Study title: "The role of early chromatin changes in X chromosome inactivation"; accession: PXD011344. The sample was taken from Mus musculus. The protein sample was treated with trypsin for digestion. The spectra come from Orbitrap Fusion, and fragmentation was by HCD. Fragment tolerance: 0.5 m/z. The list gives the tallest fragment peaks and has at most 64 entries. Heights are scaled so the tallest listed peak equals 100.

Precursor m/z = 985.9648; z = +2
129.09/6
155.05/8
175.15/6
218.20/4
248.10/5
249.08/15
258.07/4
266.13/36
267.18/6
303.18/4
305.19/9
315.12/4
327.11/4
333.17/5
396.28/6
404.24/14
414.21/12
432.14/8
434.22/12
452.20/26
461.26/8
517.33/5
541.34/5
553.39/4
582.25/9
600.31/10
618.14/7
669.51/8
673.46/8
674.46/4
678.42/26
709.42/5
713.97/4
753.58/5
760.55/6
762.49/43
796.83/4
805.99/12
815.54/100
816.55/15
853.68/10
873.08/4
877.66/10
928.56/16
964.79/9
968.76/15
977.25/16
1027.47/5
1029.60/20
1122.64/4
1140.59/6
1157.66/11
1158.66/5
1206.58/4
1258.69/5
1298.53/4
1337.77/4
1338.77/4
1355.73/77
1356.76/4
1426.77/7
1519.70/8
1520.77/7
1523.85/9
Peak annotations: y2 +AK = 218.20; y3 +D = 333.17; y4 +K = 461.26; y6 +LV = 673.46; y11 = 1206.58; y14 +PSE = 1519.70; y14^2 = 760.55; y15^2 +W = 853.68; b2 +HQ = 266.13; b3 +W = 452.20; b11 = 1298.53; b15^2 = 877.66; y1-H2O = 129.09; y3-H2O = 315.12; b2-H2O = 248.10; b2-NH3 = 249.08; b3-H2O = 434.22; b5-H2O = 618.14; precursor-H2O^2 = 977.25; y6 13C = 674.46; y14 13C = 1520.77
Assignment: HQWPSEEASMDLVKDAK (high)
Modifications: none
Theoretical neutral mass: 1969.9204 Da
Intensity explained: 28%
Species: Mus musculus
Precursor neutral mass: 1969.915 Da
Residues whose order the peaks leave open: H1-Q2, P4-E6, E7-D11, L12-V13, A16-K17